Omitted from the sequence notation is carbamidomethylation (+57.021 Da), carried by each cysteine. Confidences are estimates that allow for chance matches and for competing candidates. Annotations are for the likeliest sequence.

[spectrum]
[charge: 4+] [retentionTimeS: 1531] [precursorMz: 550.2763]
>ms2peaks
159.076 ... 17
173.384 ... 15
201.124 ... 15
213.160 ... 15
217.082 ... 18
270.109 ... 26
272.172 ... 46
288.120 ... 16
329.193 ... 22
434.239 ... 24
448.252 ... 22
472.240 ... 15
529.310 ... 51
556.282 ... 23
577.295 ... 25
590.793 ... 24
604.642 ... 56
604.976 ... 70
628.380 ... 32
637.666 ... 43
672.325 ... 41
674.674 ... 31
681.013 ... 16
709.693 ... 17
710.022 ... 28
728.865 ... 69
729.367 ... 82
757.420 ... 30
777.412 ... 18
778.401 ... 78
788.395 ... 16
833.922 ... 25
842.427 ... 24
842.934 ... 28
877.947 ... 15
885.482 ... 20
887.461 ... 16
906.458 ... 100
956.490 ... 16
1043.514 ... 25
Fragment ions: y4 at 448.252, y5 at 577.295, y7 at 777.412, y8 at 906.458, y9 at 1043.514, y10++ at 590.793, y11++ at 672.325, y12++ at 728.865, y13++ at 778.401, y14++ at 842.427, y15++ at 877.947, y16+++ at 604.642, y17+++ at 637.666, y19+++ at 709.693, b2 at 159.076, b3 at 288.120, y14-NH3++ at 833.922, b3-H2O at 270.109, internal SI at 201.124, internal VL at 213.160, internal SE at 217.082, y16+++ isotope at 604.976, y19+++ isotope at 710.022, y12++ isotope at 729.367, y14++ isotope at 842.934
What it could be: {"ASEVGAQVLYHHESIEATTR": "99%"}
Calculated monoisotopic mass: 2197.0764 Da | Precursor mass error: -0.1 ppm | Matched intensity: 71% | Bonds covered: 15 of 19 | Protein match: Putative oxidoreductasec (FEAC_04140, A0A0D8FWK3) | Residues: 119-138
Another precursor seems to contribute: LTQEVSLPGR (2+, m/z 550.31): y3 at 329.193, b4 at 472.240, y5 at 529.310, y6 at 628.380, y7 at 757.420, y8 at 885.482

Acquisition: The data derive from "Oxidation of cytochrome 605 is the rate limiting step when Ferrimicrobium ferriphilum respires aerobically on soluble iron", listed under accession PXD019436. Sample species: Ferrimicrobium acidiphilum DSM 19497. Recorded for this sample: strain: DSM 19497; material: cells. The protease used was trypsin. The measurements used Orbitrap Fusion as the mass spectrometer and HCD for fragmentation.